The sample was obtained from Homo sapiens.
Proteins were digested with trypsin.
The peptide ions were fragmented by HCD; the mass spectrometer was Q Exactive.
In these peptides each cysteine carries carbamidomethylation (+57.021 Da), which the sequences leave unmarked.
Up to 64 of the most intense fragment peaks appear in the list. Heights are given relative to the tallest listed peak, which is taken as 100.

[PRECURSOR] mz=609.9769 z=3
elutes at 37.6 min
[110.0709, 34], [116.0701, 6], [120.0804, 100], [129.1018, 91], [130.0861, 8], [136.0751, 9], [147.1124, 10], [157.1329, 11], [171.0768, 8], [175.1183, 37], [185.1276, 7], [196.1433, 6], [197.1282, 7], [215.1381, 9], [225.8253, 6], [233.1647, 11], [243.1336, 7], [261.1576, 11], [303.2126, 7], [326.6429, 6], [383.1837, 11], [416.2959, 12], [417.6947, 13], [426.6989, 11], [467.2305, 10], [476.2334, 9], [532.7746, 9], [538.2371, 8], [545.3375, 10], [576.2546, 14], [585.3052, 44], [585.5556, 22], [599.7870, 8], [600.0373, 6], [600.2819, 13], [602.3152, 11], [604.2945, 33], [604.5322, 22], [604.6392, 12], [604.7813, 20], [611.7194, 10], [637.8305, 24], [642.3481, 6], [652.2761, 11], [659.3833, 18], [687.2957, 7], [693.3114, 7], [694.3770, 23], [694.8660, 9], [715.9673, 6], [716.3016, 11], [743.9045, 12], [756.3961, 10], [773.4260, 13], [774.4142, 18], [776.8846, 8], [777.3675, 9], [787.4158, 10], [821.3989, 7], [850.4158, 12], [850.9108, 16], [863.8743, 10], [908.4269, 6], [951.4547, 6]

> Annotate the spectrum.
y1 175.1183
y2 303.2126
y3 416.2959
y4 545.3375
y5 659.3833
y6 773.4260
y13²⁺ 776.8846
y14²⁺ 850.4158
b7 821.3989
b8 908.4269
y5-NH3 642.3481
y6-NH3 756.3961
p-NH3³⁺ 604.2945
imm F 120.0804
y14²⁺ M+1 850.9108

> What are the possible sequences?
KFLESTDSFNNELKR, probability 99%

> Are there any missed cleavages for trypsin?
2 altogether: after K1 and K14.